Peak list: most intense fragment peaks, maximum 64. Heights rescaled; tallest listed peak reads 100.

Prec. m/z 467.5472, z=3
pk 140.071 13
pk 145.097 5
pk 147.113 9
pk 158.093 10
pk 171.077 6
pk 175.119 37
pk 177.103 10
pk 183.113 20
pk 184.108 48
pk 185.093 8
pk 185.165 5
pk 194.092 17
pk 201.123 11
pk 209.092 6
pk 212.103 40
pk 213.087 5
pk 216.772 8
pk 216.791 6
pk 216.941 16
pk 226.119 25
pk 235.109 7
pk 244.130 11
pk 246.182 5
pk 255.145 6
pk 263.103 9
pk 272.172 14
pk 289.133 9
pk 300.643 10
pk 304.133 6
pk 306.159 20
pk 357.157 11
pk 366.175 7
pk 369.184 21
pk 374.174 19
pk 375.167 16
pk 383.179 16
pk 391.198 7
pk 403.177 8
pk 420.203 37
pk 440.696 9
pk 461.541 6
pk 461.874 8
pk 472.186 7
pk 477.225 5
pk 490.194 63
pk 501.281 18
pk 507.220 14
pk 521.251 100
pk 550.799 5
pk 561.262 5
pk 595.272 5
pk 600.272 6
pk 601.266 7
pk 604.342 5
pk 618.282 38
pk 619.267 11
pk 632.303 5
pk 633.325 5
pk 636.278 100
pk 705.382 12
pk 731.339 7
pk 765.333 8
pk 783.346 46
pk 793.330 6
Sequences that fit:
#1 QT(-h2o)YDKFDTNMR (0.75)
#2 QTYD(-h2o)KFDTNMR (0.10)
Observed mass: 1399.620 Da
Peak annotations (best match): 158.093 y(1)-NH3+ | 175.119 y(1)+ | 184.108 a(2)+ | 194.092 b(2)-H2O+ | 212.103 b(2)+ | 235.109 internal-FD-CO | 244.130 internal-DK | 263.103 internal-FD | 289.133 y(2)-NH3+ | 300.643 b(5)-H2O++ | 306.159 y(2)+ | 357.157 b(3)-H2O+ | 374.174 b(6)-H2O++ | 375.167 b(3)+ | 383.179 b(6)++ | 391.198 internal-DKF | 403.177 y(3)-NH3+ | 420.203 y(3)+ | 440.696 b(7)++ | 461.541 parent-H2O+++ | 461.874 parent-NH3+++ | 472.186 b(4)-H2O+ | 490.194 b(4)+ | 521.251 y(4)+ | 595.272 y(9)++ | 601.266 b(5)-NH3+ | 636.278 y(5)+ | 765.333 y(6)-H2O+ | 783.346 y(6)+

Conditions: The material is from Bos taurus. Recorded for this sample: material: anterior pituitary; time: 21 weeks of age. The peptides result from digestion with trypsin. Peptides were fragmented with HCD and the spectra were recorded on Q Exactive HF.